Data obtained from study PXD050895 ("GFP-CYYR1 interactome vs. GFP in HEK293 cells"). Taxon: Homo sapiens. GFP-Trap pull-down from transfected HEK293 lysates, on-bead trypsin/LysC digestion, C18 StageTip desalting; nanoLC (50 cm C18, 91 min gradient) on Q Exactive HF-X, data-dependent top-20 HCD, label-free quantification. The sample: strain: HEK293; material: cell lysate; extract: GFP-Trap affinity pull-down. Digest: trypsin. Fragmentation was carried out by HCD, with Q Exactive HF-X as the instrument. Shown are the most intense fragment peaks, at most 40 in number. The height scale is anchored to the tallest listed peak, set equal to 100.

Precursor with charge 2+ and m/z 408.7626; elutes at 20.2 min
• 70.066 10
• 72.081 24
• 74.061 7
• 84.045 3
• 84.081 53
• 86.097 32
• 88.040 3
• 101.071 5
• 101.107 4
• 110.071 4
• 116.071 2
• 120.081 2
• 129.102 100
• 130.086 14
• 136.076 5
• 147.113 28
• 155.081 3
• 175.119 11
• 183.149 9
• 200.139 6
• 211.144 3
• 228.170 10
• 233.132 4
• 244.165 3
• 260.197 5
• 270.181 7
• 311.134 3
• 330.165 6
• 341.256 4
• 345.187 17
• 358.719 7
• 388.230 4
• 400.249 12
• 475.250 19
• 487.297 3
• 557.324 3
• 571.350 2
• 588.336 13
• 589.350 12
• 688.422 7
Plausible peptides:
#1 KVTEVIK, probable, 95%
PTMs: none
Theoretical neutral mass: 815.5117 Da
Error: -1.2 ppm
Bonds covered: 4 of 6
Source protein: Uncharacterized protein CXorf38 (CXorf38, Q8TB03)
Location: 154-160
Taxon: Homo sapiens
Observed mass: 815.511 Da
Annotation:
129.102  y(1)-H2O
84.081  immonium K-NH3
86.097  immonium L/I
147.113  y(1)
72.081  immonium V
130.086  y(1)-NH3
589.350  y(5)
400.249  prec-NH3^2
228.170  b(2)
688.422  y(6)
74.061  immonium T
330.165  int. VTE
260.197  y(2)
341.256  y(3)-H2O
101.107  a(1)
84.045  immonium E-H2O
211.144  b(2)-NH3
557.324  b(5)
571.350  y(5)-H2O